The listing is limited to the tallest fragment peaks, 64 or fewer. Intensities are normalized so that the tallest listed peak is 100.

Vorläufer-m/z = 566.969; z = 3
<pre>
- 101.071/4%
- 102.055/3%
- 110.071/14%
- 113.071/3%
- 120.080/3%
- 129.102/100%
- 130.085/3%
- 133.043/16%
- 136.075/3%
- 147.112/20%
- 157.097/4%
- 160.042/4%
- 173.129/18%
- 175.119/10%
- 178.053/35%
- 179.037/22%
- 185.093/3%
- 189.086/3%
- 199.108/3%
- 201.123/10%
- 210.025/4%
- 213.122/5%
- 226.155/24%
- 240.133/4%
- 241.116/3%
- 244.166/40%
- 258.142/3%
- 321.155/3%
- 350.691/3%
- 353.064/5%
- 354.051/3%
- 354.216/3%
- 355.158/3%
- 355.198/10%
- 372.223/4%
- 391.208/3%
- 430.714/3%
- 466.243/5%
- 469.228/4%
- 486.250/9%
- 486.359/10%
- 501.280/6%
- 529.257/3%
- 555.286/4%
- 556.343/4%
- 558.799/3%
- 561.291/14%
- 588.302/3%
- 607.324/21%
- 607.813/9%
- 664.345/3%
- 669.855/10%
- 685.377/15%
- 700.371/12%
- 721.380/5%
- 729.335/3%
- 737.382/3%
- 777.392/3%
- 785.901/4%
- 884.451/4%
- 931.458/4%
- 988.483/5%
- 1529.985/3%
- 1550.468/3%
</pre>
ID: KEDLPKSSEEAIQPK
Conf.: confident, 99%
Bond coverage: 10 of 14
Stretches of unproven order: D3-L4, S7-E9, A11-I12
Identified fragments: 147.112 (y1); 244.166 (y2); 372.223 (y3); 556.343 (y5); 685.377 (y6); 988.483 (y9); 558.799 (y10++); 607.324 (y11++); 721.380 (y13++); 785.901 (y14++); 258.142 (b2); 486.250 (b4); 664.345 (b12++); 129.102 (y1-H2O); 130.085 (y1-NH3); 226.155 (y2-H2O); 354.216 (y3-H2O); 355.198 (y3-NH3); 777.392 (y14-NH3++); 240.133 (b2-H2O); 241.116 (b2-NH3); 355.158 (b3-H2O); 469.228 (b4-NH3); 391.208 (b7-NH3++); 561.291 (precursor-NH3+++); 529.257 (int PKSSE); 101.071 (imm(Q)); 102.055 (imm(E))

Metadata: Species of origin: Homo sapiens. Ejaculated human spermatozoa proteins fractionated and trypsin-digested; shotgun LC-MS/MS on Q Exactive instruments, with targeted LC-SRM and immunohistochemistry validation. Sample details: material: ejaculated spermatozoa. Proteins were digested with trypsin. The fragmentation method was HCD.